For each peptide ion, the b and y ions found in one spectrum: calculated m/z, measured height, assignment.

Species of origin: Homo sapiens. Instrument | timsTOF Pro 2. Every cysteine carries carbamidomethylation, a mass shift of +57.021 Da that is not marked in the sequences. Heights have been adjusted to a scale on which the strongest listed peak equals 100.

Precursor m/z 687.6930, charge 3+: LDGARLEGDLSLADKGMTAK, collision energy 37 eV
* mz[1311.690] = 12 (b13)
* mz[1240.653] = 13 (b12)
* mz[1134.619] = 37 (y11)
* mz[1127.569] = 57 (b11)
* mz[1040.537] = 37 (b10)
* mz[1021.535] = 25 (y10)
* mz[974.494] = 49 (y19²⁺)
* mz[957.983] = 52 (b19²⁺)
* mz[934.503] = 41 (y9)
* mz[927.453] = 26 (b9)
* mz[916.980] = 54 (y18²⁺)
* mz[821.419] = 61 (y8)
* mz[812.426] = 38 (b8)
* mz[806.420] = 51 (b16²⁺)
* mz[755.405] = 49 (b7)
* mz[750.381] = 47 (y7)
* mz[635.354] = 48 (y6)
* mz[625.326] = 46 (y12²⁺)
* mz[620.830] = 34 (b12²⁺)
* mz[567.813] = 93 (y11²⁺)
* mz[564.288] = 45 (b11²⁺)
* mz[513.278] = 39 (b5)
* mz[511.271] = 46 (y10²⁺)
* mz[507.260] = 30 (y5)
* mz[467.755] = 100 (y9²⁺)
* mz[464.230] = 68 (b9²⁺)
* mz[411.213] = 77 (y8²⁺)
* mz[375.694] = 77 (y7²⁺)
* mz[319.198] = 45 (y3)
* mz[318.181] = 47 (y6²⁺)

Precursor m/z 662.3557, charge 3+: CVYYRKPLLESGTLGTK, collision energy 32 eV
* mz[1115.631] = 40 (y11)
* mz[1018.578] = 48 (y10)
* mz[919.977] = 89 (b16²⁺)
* mz[913.015] = 95 (y16²⁺)
* mz[905.494] = 57 (y9)
* mz[870.429] = 65 (b6)
* mz[869.453] = 55 (b15²⁺)
* mz[863.480] = 61 (y15²⁺)
* mz[840.943] = 37 (b14²⁺)
* mz[792.410] = 57 (y8)
* mz[784.401] = 33 (b13²⁺)
* mz[781.949] = 100 (y14²⁺)
* mz[742.334] = 44 (b5)
* mz[705.366] = 94 (b11²⁺)
* mz[663.367] = 79 (y7)
* mz[576.335] = 57 (y6)
* mz[558.319] = 65 (y11²⁺)
* mz[540.787] = 59 (b8²⁺)
* mz[519.314] = 58 (y5)
* mz[453.251] = 54 (y9²⁺)
* mz[423.170] = 54 (b3)
* mz[305.182] = 32 (y3)
* mz[260.106] = 81 (b2)

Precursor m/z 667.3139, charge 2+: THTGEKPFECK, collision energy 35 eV
* mz[1095.514] = 44 (y9)
* mz[1027.484] = 60 (b9)
* mz[994.466] = 52 (y8)
* mz[937.445] = 61 (y7)
* mz[898.442] = 10 (b8)
* mz[808.402] = 75 (y6)
* mz[680.307] = 100 (y5)
* mz[654.321] = 60 (b6)
* mz[436.186] = 60 (y3)
* mz[340.162] = 74 (b3)
* mz[307.143] = 43 (y2)
* mz[239.114] = 85 (b2)

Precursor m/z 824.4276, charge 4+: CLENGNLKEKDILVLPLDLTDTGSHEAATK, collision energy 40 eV
* mz[1555.760] = 35 (y15)
* mz[1458.707] = 32 (y14)
* mz[1389.748] = 34 (y26²⁺)
* mz[1345.623] = 27 (y13)
* mz[1230.596] = 26 (y12)
* mz[1197.633] = 51 (b21²⁺)
* mz[1186.589] = 44 (b10)
* mz[1183.626] = 32 (y22²⁺)
* mz[1117.512] = 8 (y11)
* mz[1058.494] = 19 (b9)
* mz[1033.054] = 67 (b18²⁺)
* mz[1016.464] = 81 (y10)
* mz[997.544] = 45 (y19²⁺)
* mz[941.002] = 47 (y18²⁺)
* mz[929.451] = 42 (b8)
* mz[901.437] = 56 (y9)
* mz[870.472] = 88 (b15²⁺)
* mz[834.926] = 83 (y16²⁺)
* mz[813.930] = 57 (b14²⁺)
* mz[801.356] = 33 (b7)
* mz[800.390] = 63 (y8)
* mz[778.384] = 56 (y15²⁺)
* mz[764.395] = 51 (b13²⁺)
* mz[729.857] = 36 (y14²⁺)
* mz[707.853] = 70 (b12²⁺)
* mz[688.272] = 44 (b6)
* mz[673.315] = 100 (y13²⁺)
* mz[656.336] = 36 (y6)
* mz[651.311] = 57 (b11²⁺)
* mz[615.802] = 56 (y12²⁺)
* mz[559.260] = 63 (y11²⁺)
* mz[517.208] = 42 (b4)
* mz[508.736] = 57 (y10²⁺)
* mz[451.222] = 86 (y9²⁺)
* mz[403.165] = 43 (b3)
* mz[390.235] = 54 (y4)
* mz[274.122] = 60 (b2)

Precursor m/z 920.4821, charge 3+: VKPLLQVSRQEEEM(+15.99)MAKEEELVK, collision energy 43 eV
* mz[1266.638] = 44 (y21²⁺)
* mz[1257.633] = 39 (b21²⁺)
* mz[1223.601] = 15 (y10)
* mz[1218.111] = 13 (y20²⁺)
* mz[1201.091] = 5 (b20²⁺)
* mz[1105.027] = 42 (y18²⁺)
* mz[1007.527] = 41 (b17²⁺)
* mz[943.479] = 35 (b16²⁺)
* mz[874.488] = 62 (y7)
* mz[746.393] = 16 (y6)
* mz[704.401] = 38 (b12²⁺)
* mz[679.450] = 29 (b6)
* mz[617.350] = 30 (y5)
* mz[612.304] = 100 (y10²⁺)
* mz[551.392] = 49 (b5)
* mz[488.308] = 5 (y4)

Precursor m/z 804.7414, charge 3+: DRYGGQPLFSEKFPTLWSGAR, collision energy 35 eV
* mz[1250.580] = 16 (b11)
* mz[1121.537] = 39 (b10)
* mz[1034.542] = 35 (y9)
* mz[887.473] = 47 (y8)
* mz[887.437] = 39 (b8)
* mz[763.394] = 52 (y13²⁺)
* mz[763.375] = 70 (b13²⁺)
* mz[689.859] = 38 (y12²⁺)
* mz[689.841] = 46 (b12²⁺)
* mz[677.300] = 24 (b6)
* mz[576.289] = 66 (y5)
* mz[517.775] = 100 (y9²⁺)
* mz[517.756] = 28 (b9²⁺)
* mz[444.240] = 45 (y8²⁺)

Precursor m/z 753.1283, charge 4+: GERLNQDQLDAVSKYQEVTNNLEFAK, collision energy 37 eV
* mz[1339.660] = 18 (b12)
* mz[1258.622] = 18 (b22²⁺)
* mz[1156.574] = 9 (y20²⁺)
* mz[1035.547] = 91 (y9)
* mz[1035.031] = 74 (y18²⁺)
* mz[987.979] = 58 (b17²⁺)
* mz[978.489] = 60 (y17²⁺)
* mz[941.444] = 69 (b8)
* mz[936.479] = 42 (y8)
* mz[920.976] = 81 (y16²⁺)
* mz[885.457] = 57 (y15²⁺)
* mz[835.923] = 74 (y14²⁺)
* mz[835.431] = 51 (y7)
* mz[813.385] = 34 (b7)
* mz[721.388] = 59 (y6)
* mz[698.358] = 53 (b6)
* mz[585.281] = 69 (b10²⁺)
* mz[570.299] = 100 (b5)
* mz[527.767] = 94 (b9²⁺)
* mz[494.261] = 78 (y4)
* mz[471.225] = 73 (b8²⁺)
* mz[456.257] = 69 (b4)
* mz[407.196] = 100 (b7²⁺)
* mz[365.218] = 25 (y3)

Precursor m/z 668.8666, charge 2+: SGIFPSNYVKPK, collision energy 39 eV
* mz[1079.588] = 78 (y9)
* mz[932.520] = 96 (y8)
* mz[866.404] = 60 (b8)
* mz[835.467] = 37 (y7)
* mz[748.435] = 42 (y6)
* mz[405.213] = 30 (b4)
* mz[372.261] = 72 (y3)
* mz[258.145] = 100 (b3)
* mz[244.166] = 65 (y2)

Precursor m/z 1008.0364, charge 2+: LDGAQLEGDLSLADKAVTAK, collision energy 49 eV
* mz[1696.875] = 65 (b17)
* mz[1530.837] = 11 (y15)
* mz[1526.770] = 76 (b15)
* mz[1417.753] = 75 (y14)
* mz[1398.675] = 45 (b14)
* mz[1288.711] = 55 (y13)
* mz[1231.689] = 67 (y12)
* mz[1212.611] = 91 (b12)
* mz[1116.662] = 29 (y11)
* mz[1099.527] = 100 (b11)
* mz[1012.495] = 60 (b10)
* mz[1003.578] = 53 (y10)
* mz[916.546] = 84 (y9)
* mz[899.411] = 26 (b9)
* mz[803.462] = 23 (y8)
* mz[784.384] = 95 (b8)
* mz[732.425] = 40 (y7)
* mz[727.362] = 60 (b7)
* mz[617.398] = 25 (y6)
* mz[598.320] = 75 (b6)
* mz[489.303] = 56 (y5)
* mz[485.235] = 57 (b5)
* mz[418.266] = 71 (y4)

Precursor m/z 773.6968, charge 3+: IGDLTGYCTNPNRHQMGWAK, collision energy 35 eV
* mz[1224.605] = 36 (y10)
* mz[1103.500] = 40 (y19²⁺)
* mz[1095.478] = 48 (b10)
* mz[1086.989] = 62 (b19²⁺)
* mz[1074.989] = 37 (y18²⁺)
* mz[1017.475] = 44 (y17²⁺)
* mz[960.933] = 73 (y16²⁺)
* mz[958.431] = 46 (b17²⁺)
* mz[910.409] = 90 (y15²⁺)
* mz[881.899] = 100 (y14²⁺)
* mz[800.370] = 58 (b14²⁺)
* mz[800.367] = 35 (y13²⁺)
* mz[720.350] = 53 (y6)
* mz[592.291] = 54 (y5)
* mz[557.293] = 6 (b6)
* mz[500.271] = 23 (b5)
* mz[461.251] = 33 (y4)
* mz[399.224] = 39 (b4)
* mz[286.140] = 99 (b3)

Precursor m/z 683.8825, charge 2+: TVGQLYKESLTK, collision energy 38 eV
* mz[1220.652] = 23 (b11)
* mz[1166.642] = 49 (y10)
* mz[1119.604] = 41 (b10)
* mz[981.562] = 28 (y8)
* mz[919.488] = 59 (b8)
* mz[868.477] = 100 (y7)
* mz[790.446] = 22 (b7)
* mz[705.414] = 49 (y6)
* mz[662.351] = 58 (b6)